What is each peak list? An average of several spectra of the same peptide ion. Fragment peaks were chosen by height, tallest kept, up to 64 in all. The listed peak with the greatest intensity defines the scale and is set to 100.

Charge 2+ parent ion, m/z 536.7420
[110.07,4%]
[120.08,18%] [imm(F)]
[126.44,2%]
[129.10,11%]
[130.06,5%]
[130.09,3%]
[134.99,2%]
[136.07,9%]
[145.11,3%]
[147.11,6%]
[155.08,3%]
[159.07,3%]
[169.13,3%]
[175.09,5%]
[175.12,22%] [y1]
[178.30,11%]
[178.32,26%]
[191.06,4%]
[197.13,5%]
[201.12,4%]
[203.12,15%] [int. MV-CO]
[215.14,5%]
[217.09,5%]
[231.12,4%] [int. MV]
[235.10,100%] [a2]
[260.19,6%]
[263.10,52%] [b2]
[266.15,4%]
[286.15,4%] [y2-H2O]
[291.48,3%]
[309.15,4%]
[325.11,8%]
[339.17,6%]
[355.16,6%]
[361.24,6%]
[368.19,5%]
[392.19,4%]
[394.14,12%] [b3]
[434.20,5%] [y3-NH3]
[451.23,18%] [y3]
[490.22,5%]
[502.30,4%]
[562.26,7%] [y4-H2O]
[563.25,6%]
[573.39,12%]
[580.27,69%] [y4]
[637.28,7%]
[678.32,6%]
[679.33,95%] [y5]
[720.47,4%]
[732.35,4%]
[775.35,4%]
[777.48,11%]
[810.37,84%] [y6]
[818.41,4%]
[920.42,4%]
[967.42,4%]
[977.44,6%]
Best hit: DFMVEFER
Estimated confidence: 0.99
Molecular formula: C48H69N11O15S
Intensity explained: 67%
Taxon: Escherichia coli

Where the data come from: Species of origin: Escherichia coli. Which fragmentation method? HCD.